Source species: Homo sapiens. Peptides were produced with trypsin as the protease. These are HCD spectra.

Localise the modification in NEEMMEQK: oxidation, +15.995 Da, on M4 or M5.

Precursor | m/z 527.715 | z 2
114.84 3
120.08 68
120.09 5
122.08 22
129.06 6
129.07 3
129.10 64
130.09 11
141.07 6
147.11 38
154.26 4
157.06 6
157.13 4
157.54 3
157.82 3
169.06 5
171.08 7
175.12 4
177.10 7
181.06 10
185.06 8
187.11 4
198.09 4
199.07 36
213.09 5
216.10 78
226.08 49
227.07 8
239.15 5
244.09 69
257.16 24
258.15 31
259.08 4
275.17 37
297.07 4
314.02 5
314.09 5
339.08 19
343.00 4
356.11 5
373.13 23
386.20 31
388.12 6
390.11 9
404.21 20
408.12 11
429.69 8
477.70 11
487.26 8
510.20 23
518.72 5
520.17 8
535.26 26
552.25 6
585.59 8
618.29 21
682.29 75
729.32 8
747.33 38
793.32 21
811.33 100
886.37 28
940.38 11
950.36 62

The modification is assigned to M4: NEEM(+15.99)MEQK. Evidence: b4 at 520.17 and y4 at 535.26. Fits M4. Does not fit M5.

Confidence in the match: high, 99%
Peak assignments:
811.33 → y6
216.10 → a2
682.29 → y5
244.09 → b2
129.10 → y1-H2O
226.08 → b2-H2O
747.33 → y6-CH4SO
147.11 → y1
275.17 → y2
258.15 → y2-NH3
386.20 → y3-H2O
535.26 → y4
257.16 → y2-H2O
373.13 → b3
793.32 → y6-H2O
618.29 → y5-CH4SO
404.21 → y3
130.09 → y1-NH3
940.38 → y7
408.12 → int EM(+15.99)M
390.11 → int EM(+15.99)M-H2O
227.07 → b2-NH3
520.17 → b4
356.11 → b3-NH3